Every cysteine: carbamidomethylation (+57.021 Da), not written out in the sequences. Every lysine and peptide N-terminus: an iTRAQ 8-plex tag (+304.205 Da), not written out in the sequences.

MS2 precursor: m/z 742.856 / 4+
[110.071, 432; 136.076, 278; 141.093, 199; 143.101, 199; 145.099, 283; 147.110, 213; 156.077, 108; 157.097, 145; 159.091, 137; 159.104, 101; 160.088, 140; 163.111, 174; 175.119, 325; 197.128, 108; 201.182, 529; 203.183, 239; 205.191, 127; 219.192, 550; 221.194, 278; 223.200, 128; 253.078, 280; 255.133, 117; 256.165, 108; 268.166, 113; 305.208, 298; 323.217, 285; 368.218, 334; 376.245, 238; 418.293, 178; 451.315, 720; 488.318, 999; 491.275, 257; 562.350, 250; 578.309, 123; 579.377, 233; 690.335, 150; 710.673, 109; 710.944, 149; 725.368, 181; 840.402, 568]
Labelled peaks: 451.315 (y1 +K); 579.377 (y2 +Q); 690.335 (y10^2); 376.245 (b1 +A); 491.275 (b2 +D); 578.309 (b3 +S); 725.368 (b4 +F); 840.402 (b5 +D); 562.350 (y2-17); 110.071 (H immonium); 136.076 (Y immonium); 305.208 (intact tag)
Putative IDs: {"ADSFDPEADLSHYSDDGAAVQK and a sodium ion in place of a proton (+21.982 Da), position not fixed by the fragments": 0.40}
Observed mass: 2967.395 Da

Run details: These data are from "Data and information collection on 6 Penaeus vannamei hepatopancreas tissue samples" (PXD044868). The sample was sourced from Penaeus vannamei. The sample: material: hepatopancreas; treatment: white spot syndrome virus infection; time: 12 h post infection. Proteins were cut into peptides with trypsin. Run on Q Exactive HF.